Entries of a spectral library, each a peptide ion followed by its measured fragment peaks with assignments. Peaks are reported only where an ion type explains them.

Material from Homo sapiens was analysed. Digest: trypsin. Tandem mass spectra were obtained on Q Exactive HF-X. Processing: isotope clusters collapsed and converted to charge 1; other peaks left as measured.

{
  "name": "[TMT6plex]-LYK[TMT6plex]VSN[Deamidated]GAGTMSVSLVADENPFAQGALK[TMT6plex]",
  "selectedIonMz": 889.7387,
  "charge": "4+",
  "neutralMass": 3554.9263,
  "x": [101.071, 102.055, 104.053, 120.081, 136.076, 173.129, 187.072, 187.108, 201.124, 212.104, 217.083, 217.134, 230.171, 244.094, 245.078, 245.129, 286.140, 316.167, 343.255, 376.277, 489.362, 560.399, 617.421, 728.454, 745.480, 816.517, 962.648, 1049.681, 1060.640, 1164.708, 1221.730, 1292.765, 1349.788, 1432.827, 1450.837, 1563.863, 1581.878, 1640.911, 1650.898, 1668.910, 1739.988, 1749.967, 1767.979, 1837.001, 1855.011, 1950.084, 1968.091],
  "intensity": [81, 97, 90, 292, 147, 69, 69, 63, 118, 65, 68, 254, 1000, 61, 96, 201, 62, 123, 110, 729, 405, 165, 611, 112, 228, 318, 68, 83, 318, 892, 57, 96, 135, 216, 416, 69, 382, 58, 403, 502, 71, 181, 207, 856, 595, 257, 126],
  "annotation": ["imm Q", "imm E", "imm M", "imm F", "imm Y", "internal-SL-CO", "internal-AD", "internal-VS", "internal-SL", "internal-NP", "internal-DE-CO", "internal-PF-CO", "cleaved tag", "internal-EN", "internal-DE", "internal-PF", "internal-VAD", "internal-PFA", "b(1)", "y(1)", "y(2)", "y(3)", "y(4)", "y(5)-NH3", "y(5)", "y(6)", "b(4)", "b(5)", "y(8)", "b(6)", "b(7)", "b(8)", "b(9)", "b(10)-H2O", "b(10)", "b(11)-H2O", "b(11)", "a(12)", "b(12)-H2O", "b(12)", "a(13)", "b(13)-H2O", "b(13)", "b(14)-H2O", "b(14)", "b(15)-H2O", "b(15)"]
}
Probability correct: 0.98

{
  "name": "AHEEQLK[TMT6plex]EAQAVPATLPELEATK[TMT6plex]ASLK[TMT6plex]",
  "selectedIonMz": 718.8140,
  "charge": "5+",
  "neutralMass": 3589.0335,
  "x": [101.071, 102.055, 110.072, 141.103, 169.098, 199.108, 209.104, 215.140, 227.103, 230.171, 243.135, 252.136, 270.145, 338.147, 340.188, 376.277, 489.361, 576.394, 647.431, 1004.691, 1065.593, 1105.738, 1176.776, 1194.635, 1265.673, 1305.819, 1393.732, 1418.904, 1464.770, 1535.845, 1547.947, 1563.838, 1626.988, 1645.001, 2155.114],
  "intensity": [111, 94, 448, 76, 158, 186, 259, 77, 328, 842, 56, 351, 177, 103, 94, 334, 113, 109, 129, 114, 129, 229, 324, 203, 197, 311, 396, 364, 768, 82, 183, 571, 65, 1000, 350],
  "annotation": ["imm Q", "imm E", "imm H", "internal-PA-CO", "internal-PA", "internal-PE-CO", "b(2)", "internal-TL", "internal-PE", "cleaved tag", "internal-EL", "internal-PAT-H2O", "internal-PAT", "b(3)", "internal-LPE", "y(1)", "y(2)", "y(3)", "y(4)", "y(5)", "b(7)", "y(6)", "y(7)", "b(8)", "b(9)", "y(8)", "b(10)", "y(9)", "b(11)", "a(12)", "y(10)", "b(12)", "y(11)-H2O", "y(11)", "b(18)-NH3"]
}
Probability correct: 0.99

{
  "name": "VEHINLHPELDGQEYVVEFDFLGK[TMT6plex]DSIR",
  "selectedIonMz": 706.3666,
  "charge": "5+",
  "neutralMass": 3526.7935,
  "x": [102.055, 110.072, 120.081, 136.076, 175.120, 201.124, 227.103, 229.119, 230.171, 366.178, 375.236, 843.451, 904.543, 1017.628, 1069.546, 1164.698, 1279.725, 1297.659, 1354.679, 1426.794, 1482.739, 1555.837, 1611.782, 1654.906, 1753.973],
  "intensity": [217, 537, 300, 1000, 236, 184, 98, 146, 354, 245, 283, 161, 213, 117, 151, 459, 167, 125, 126, 413, 247, 372, 313, 495, 161],
  "annotation": ["imm E", "imm H", "imm F", "imm Y", "y(1)", "a(2)", "internal-PE", "b(2)", "cleaved tag", "b(3)", "y(3)", "b(7)", "y(6)", "y(7)", "b(9)", "y(8)", "y(9)", "b(11)", "b(12)", "y(10)", "b(13)", "y(11)", "b(14)", "y(12)", "y(13)"]
}
Probability correct: 0.99

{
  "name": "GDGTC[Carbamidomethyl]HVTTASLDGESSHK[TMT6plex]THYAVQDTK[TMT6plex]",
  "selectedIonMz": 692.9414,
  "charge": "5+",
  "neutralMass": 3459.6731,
  "x": [101.071, 110.072, 136.076, 145.061, 159.077, 173.056, 173.129, 201.124, 230.078, 230.171, 298.098, 376.277, 477.325, 592.353, 628.217, 702.402, 703.385, 720.412, 727.286, 819.482, 890.519, 911.372, 982.407, 1053.586, 1069.441, 1087.452, 1190.645, 1367.723, 1648.947, 1960.077, 2146.139, 2244.146, 2261.167, 2374.250, 2444.275, 2461.284, 2532.317],
  "intensity": [180, 460, 120, 217, 107, 303, 360, 147, 231, 848, 128, 657, 1000, 739, 119, 202, 205, 529, 204, 344, 407, 185, 107, 272, 205, 107, 113, 191, 118, 162, 552, 177, 777, 167, 111, 305, 122],
  "annotation": ["imm Q", "imm H", "imm Y", "a(2)", "internal-GT", "b(2)", "internal-VT-CO", "internal-VT", "b(3)", "cleaved tag", "internal-C[Carbamidomethyl]H", "y(1)", "y(2)", "y(3)", "b(6)", "y(4)-H2O", "y(4)-NH3", "y(4)", "b(7)", "y(5)", "y(6)", "b(9)-H2O", "b(10)-H2O", "y(7)", "b(11)-H2O", "b(11)", "y(8)", "y(21)++", "y(10)", "y(13)", "y(15)", "y(16)-NH3", "y(16)", "y(17)", "y(18)-NH3", "y(18)", "y(19)"]
}
Probability correct: 0.99